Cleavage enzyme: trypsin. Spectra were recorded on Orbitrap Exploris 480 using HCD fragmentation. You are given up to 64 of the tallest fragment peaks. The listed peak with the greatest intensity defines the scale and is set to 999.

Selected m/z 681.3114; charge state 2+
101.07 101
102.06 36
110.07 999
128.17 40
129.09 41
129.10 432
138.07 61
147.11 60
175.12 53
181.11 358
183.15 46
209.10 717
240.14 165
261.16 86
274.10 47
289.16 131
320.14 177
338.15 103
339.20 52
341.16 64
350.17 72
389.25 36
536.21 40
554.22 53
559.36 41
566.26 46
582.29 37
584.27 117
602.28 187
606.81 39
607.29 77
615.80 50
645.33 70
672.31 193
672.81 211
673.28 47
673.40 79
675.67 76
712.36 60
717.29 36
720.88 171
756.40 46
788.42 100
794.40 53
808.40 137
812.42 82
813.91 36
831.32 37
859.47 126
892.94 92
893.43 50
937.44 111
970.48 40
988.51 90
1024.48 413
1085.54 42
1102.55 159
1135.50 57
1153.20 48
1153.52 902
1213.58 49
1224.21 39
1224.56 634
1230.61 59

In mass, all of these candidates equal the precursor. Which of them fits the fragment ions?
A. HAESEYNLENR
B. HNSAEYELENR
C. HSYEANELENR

Choice A (HAESEYNLENR).

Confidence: very high, 99%
Peaks accounted for:
- E immonium, 102.06
- H immonium, 110.07
- y1, 175.12
- a2, 181.11
- b2, 209.10
- y2, 289.16
- b3-H2O, 320.14
- b3, 338.15
- b5-H2O, 536.21
- b5, 554.22
- y5, 645.33
- prec-H2O 2+, 672.31
- prec-NH3 2+, 672.81
- b6, 717.29
- y6, 808.40
- b7, 831.32
- y7, 937.44
- y8, 1024.48
- y9-H2O, 1135.50
- y9, 1153.52
- y10, 1224.56
Further peaks fit a co-eluting peptide: EKGTDAPIQNEADNGLKNK (3+), giving y1 147.11, y2 261.16, y3 389.25, y5 559.36, b6 602.28, y6 673.40, b8 812.42, y8 859.47, y9 988.51, y10 1102.55, y11 1230.61